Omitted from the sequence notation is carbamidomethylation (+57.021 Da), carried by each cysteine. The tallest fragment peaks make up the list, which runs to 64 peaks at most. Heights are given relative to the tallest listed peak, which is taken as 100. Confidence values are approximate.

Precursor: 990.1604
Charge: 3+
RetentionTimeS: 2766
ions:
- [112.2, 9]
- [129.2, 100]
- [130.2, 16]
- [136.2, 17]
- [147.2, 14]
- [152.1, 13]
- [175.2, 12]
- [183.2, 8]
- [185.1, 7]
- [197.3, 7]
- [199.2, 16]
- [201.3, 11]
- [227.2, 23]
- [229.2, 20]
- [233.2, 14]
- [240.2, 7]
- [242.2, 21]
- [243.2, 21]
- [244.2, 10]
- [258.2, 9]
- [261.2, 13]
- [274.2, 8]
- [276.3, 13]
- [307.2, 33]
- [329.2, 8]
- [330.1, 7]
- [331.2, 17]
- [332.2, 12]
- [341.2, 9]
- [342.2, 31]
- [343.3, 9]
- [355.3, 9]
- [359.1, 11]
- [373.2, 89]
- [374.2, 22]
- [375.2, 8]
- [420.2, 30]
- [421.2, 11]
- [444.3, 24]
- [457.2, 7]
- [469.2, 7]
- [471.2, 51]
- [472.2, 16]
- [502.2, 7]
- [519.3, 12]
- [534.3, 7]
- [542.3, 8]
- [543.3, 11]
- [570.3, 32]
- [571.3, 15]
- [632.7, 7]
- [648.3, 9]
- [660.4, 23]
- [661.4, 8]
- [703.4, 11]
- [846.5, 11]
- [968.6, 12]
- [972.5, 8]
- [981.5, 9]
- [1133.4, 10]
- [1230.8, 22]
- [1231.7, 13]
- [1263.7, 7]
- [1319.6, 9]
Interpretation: LKSDPYAFEAQM(+15.99)RPETASLICGLPEK picked at isotope +1 (about even)
Labelled peaks: 129.2 -> y1-H2O, 373.2 -> y3, 444.3 -> b4, 374.2 -> y3 iso1, 242.2 -> b2, 136.2 -> Y immonium, 147.2 -> y1, 276.3 -> y2, 543.3 -> y5, 703.4 -> y6, 1133.4 -> b20++, 258.2 -> y2-H2O, 355.3 -> y3-H2O, 329.2 -> b3, 469.2 -> y4-NH3

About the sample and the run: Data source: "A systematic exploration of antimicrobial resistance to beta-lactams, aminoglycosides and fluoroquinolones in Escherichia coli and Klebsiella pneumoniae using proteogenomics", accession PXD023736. Biological source: Escherichia coli. Clinical Escherichia coli and Klebsiella pneumoniae isolates were profiled by whole genome sequencing, broth microdilution susceptibility testing and shotgun proteomics to see which antimicrobial resistance proteins can be detected by LC-MS/MS and explain resistance to beta-lactams, aminoglycosides and fluoroquinolones. Protein abundances, including porins, were compared between resistant and susceptible isolates. Experimental condition: material: cell pellet; medium: Mueller-Hinton II broth; time: overnight culture. The peptides result from digestion with trypsin. Instrument used: Orbitrap Fusion Lumos. Fragmentation used: HCD. Fragment m/z values are accurate only to about 0.5.